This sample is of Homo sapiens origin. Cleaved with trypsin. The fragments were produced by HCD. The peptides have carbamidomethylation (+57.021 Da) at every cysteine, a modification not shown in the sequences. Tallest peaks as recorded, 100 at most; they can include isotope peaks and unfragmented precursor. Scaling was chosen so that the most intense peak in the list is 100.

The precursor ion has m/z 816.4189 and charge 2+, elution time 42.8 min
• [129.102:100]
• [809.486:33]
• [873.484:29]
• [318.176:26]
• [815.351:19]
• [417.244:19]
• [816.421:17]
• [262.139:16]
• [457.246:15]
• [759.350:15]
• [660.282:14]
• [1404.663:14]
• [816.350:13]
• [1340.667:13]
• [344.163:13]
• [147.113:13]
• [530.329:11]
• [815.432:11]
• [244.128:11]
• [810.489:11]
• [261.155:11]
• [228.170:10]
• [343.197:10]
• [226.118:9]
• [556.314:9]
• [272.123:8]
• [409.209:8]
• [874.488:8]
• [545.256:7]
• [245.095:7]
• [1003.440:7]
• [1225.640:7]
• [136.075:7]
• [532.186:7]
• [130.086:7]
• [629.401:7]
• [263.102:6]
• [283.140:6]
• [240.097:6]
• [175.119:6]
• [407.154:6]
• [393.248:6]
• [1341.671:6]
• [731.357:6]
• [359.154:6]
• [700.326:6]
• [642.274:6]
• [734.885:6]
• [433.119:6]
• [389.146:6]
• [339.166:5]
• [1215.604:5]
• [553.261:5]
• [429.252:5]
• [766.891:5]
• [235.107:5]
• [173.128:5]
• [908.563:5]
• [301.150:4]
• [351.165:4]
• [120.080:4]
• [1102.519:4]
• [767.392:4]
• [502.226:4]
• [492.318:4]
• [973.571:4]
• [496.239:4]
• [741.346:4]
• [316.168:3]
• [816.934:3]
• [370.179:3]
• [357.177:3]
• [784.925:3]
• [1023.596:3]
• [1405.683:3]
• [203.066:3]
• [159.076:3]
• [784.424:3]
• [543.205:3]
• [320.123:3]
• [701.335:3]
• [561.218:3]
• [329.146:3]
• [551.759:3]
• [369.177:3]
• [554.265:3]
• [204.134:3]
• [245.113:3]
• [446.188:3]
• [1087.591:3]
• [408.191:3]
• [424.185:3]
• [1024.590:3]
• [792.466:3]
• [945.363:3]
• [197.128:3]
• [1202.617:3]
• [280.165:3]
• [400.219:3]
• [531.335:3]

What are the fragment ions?
- 147.113: y1
- 261.155: y2
- 318.176: y3
- 417.244: y4
- 530.329: y5
- 629.401: y6
- 873.484: y8
- 1087.591: y10
- 1202.617: y11
- 1404.663: y13
- 766.891: y14^2
- 228.170: b2
- 343.197: b3
- 545.256: b5
- 660.282: b6
- 759.350: b7
- 1003.440: b9
- 502.226: b9^2
- 1102.519: b10
- 551.759: b10^2
- 1215.604: b11
- 129.102: y1-H2O
- 130.086: y1-NH3
- 244.128: y2-NH3
- 301.150: y3-NH3
- 400.219: y4-NH3
- 809.486: y8-CH4SO
- 1225.640: y12-CH4SO
- 1340.667: y13-CH4SO
- 734.885: y14-CH4SO^2
- 642.274: b6-H2O
- 741.346: b7-H2O
- 731.357: a7
- 784.424: precursor-CH4SO^2
- 816.421: precursor^2
- 344.163: internal-VPM(ox)
- 433.119: internal-DSDD
- 446.188: internal-KDSD
- 457.246: internal-PM(ox)VL
- 556.314: internal-PM(ox)VLV
- 531.335: y5 isotope
- 767.392: y14^2 isotope
- 784.925: precursor-CH4SO^2 isotope
- 810.489: y8-CH4SO isotope
- 874.488: y8 isotope
- 1341.671: y13-CH4SO isotope

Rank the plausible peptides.
VKDSDDVPM(ox)VLVGNK
Match probability: 0.99
Not ruled out: none in contention